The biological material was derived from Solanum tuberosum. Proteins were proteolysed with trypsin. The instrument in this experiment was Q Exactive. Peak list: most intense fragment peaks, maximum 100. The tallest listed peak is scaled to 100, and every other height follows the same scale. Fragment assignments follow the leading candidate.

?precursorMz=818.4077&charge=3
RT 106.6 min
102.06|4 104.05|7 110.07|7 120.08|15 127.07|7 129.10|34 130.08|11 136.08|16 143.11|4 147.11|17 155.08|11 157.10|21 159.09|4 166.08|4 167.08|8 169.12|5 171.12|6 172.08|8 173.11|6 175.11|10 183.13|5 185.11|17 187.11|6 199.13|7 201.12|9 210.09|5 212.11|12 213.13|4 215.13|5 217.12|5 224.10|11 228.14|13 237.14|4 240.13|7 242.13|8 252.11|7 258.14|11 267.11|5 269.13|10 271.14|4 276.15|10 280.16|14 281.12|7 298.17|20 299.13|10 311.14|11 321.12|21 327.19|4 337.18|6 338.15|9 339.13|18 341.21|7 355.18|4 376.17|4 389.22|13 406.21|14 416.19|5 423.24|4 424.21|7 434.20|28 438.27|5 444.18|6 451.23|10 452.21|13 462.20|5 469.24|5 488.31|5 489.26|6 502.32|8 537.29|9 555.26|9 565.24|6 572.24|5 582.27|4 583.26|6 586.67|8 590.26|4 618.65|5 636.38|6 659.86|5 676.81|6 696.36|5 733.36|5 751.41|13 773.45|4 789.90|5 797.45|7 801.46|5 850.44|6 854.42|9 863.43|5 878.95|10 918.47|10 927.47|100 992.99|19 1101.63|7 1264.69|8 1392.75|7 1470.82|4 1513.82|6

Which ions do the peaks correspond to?
276.15	y2 +EK
502.32	y4 +IL
773.45	y6 +RD
1101.63	y9 +TNI
1264.69	y10 +Y
1392.75	y12 +GA
850.44	y15++ +GSY
878.95	y16++ +G
927.47	y17++ +P
992.99	y18++ +M
269.13	b3 +NGP
469.24	b5 +SL
129.10	y1-H2O
258.14	y2-H2O
659.86	y11-NH3++
918.47	y17-H2O++
338.15	b4-H2O
339.13	b4-NH3
451.23	b5-H2O
452.21	b5-NH3
582.27	b6-H2O
583.26	b6-NH3
298.17	internal PSL
299.13	internal PGGS
462.20	internal PGGSY
102.06	imm. E
104.05	imm. M
136.08	imm. Y

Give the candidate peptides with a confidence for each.
NGPSLMPGGSYGAYTNIRDILEK
Confidence: 99%

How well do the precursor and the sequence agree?
The m/z calculates to 818.4092, so the error is -1.8 ppm.

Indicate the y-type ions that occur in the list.
y2, y4, y6, y9, y10, y12, y15, y16, y17 and y18.